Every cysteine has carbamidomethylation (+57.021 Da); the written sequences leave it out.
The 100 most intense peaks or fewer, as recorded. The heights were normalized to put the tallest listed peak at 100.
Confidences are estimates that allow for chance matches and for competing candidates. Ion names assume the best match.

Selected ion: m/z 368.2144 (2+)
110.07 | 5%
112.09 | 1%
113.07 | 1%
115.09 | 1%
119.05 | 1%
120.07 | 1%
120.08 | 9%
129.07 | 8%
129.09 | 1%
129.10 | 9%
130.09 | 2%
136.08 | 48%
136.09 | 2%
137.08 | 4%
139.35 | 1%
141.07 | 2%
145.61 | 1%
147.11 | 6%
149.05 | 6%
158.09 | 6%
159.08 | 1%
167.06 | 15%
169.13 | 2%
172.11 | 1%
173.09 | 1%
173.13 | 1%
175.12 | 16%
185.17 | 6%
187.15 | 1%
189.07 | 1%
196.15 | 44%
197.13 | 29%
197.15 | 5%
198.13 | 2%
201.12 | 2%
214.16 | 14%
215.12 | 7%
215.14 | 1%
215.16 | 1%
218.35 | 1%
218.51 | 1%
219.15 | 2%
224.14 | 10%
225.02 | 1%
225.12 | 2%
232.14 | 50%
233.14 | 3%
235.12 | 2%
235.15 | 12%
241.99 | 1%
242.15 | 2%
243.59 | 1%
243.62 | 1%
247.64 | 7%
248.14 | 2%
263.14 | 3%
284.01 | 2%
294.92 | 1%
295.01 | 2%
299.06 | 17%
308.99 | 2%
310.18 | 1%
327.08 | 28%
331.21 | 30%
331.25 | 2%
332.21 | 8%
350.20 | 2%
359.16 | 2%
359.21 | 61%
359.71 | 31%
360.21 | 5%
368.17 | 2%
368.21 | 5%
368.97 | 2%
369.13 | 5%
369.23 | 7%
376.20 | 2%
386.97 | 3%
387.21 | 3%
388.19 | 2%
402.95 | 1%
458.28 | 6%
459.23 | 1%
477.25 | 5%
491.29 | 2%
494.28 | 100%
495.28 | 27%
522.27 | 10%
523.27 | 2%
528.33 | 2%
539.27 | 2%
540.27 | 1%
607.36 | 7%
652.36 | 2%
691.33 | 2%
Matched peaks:
112.09	imm(R-17)
136.08	imm(Y)
137.08	imm(Y) isotope
158.09	y1-17
175.12	y1
214.16	a2
215.12	y2-17
215.16	a2 isotope
224.14	b2-18
225.12	b2-17
232.14	y2
233.14	y2 isotope
235.15	internal-YV-28
242.15	b2
247.64	y4^2+
248.14	y4^2+ isotope
263.14	internal-YV
331.21	y3
332.21	y3 isotope
359.21	parent-18^2+
359.71	parent-18^2+ isotope
368.21	parent^2+
387.21	b3-18
388.19	b3-17
477.25	y4-17
494.28	y4
495.28	y4 isotope
607.36	y5
Top hit: QIYVGR (confidence 0.99)
Modified residues: none; Monoisotopic mass: 734.4075 Da; Mass error: +9.1 ppm; Bond coverage: 5 of 5; Residues whose order the peaks leave open: none

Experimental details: The sample is from Homo sapiens. Enzyme used for proteolysis: trypsin. Fragmentation by HCD.